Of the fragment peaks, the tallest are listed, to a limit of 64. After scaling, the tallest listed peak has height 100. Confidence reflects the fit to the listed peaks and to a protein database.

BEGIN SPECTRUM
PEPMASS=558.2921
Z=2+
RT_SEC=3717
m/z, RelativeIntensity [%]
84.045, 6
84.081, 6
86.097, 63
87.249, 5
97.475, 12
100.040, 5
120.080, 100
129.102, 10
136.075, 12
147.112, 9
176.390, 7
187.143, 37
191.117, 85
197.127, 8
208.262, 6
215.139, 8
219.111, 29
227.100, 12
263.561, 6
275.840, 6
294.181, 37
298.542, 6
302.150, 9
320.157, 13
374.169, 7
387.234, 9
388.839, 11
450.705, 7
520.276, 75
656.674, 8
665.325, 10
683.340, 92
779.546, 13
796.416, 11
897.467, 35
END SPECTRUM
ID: AFTIYPEFK
Conf.: 0.99
Chemical formula: C56H78N10O14; Monoisotopic mass: 1114.5699 Da; Precursor mass error: -0.2 ppm; Explained intensity: 87%
Peak annotations:
84.045,immonium E-H2O
84.081,immonium K-NH3
86.097,immonium L/I
120.080,immonium F
129.102,y1-H2O
136.075,immonium Y
147.112,y1
187.143,TI-CO internal
191.117,a2
197.127,TI-H2O internal
215.139,TI internal
219.111,b2
227.100,PE internal
294.181,y2
302.150,b3-H2O
320.157,b3
374.169,PEF internal
520.276,y4
665.325,y5-H2O
683.340,y5
796.416,y6
897.467,y7

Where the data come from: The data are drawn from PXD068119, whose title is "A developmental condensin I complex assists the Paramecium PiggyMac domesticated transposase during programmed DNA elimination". Material from Paramecium tetraurelia was analysed. Protease for the digest: trypsin. Data acquired on timsTOF Pro 2.